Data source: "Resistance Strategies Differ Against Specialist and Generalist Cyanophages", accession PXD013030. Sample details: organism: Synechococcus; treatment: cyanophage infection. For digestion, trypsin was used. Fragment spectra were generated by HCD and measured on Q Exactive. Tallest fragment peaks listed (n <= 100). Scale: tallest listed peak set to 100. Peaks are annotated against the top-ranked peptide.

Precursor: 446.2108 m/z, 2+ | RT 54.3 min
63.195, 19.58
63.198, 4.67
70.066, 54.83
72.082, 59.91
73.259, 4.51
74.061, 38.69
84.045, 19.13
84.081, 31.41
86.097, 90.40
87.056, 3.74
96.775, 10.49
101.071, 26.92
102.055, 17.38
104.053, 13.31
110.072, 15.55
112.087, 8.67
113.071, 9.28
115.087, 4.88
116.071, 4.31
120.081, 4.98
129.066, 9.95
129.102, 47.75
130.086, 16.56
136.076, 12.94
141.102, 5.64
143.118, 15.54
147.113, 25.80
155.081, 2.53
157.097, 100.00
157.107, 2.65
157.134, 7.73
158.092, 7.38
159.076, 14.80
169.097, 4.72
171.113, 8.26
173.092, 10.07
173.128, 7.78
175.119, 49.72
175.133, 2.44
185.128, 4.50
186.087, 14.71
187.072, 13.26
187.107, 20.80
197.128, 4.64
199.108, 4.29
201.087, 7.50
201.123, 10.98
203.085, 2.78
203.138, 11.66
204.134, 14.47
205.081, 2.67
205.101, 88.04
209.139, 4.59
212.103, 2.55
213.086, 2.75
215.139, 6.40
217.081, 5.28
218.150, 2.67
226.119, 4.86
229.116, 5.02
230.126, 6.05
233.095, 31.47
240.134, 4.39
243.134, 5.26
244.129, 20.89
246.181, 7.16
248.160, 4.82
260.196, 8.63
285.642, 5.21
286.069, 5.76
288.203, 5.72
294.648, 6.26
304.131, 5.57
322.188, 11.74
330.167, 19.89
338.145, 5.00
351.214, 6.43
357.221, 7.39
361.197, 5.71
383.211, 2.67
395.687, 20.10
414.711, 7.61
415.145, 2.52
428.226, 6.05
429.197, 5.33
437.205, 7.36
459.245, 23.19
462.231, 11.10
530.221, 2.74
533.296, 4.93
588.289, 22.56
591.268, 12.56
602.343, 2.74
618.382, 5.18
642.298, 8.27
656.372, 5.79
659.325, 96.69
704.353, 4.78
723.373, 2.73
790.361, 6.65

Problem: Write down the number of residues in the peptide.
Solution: It contains 7 residues.

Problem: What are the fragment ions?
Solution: 175.119 [y1 +R], 322.188 [y2 +F], 459.245 [y3 +H], 588.289 [y4 +E], 294.648 [y4^2+], 659.325 [y5 +A], 330.167 [y5^2+], 790.361 [y6 +M], 395.687 [y6^2+], 233.095 [b2 +TM], 304.131 [b3 +A], 157.107 [y1-H2O], 158.092 [y1-NH3], 285.642 [y4-H2O^2+], 642.298 [y5-NH3], 74.061 [a1], 205.101 [a2], 437.205 [p-H2O^2+], 338.145 [int(AEH)], 84.045 [Imm-E-H2O], 102.055 [Imm-E], 104.053 [Imm-M], 110.072 [Imm-H], 112.087 [Imm-R-NH3], 120.081 [Imm-F]

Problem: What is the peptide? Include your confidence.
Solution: TMAEHFR - near certain

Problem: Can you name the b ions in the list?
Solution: b2 and b3.

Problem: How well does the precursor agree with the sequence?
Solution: theoretical_mz=446.2107; error=+0.2 ppm.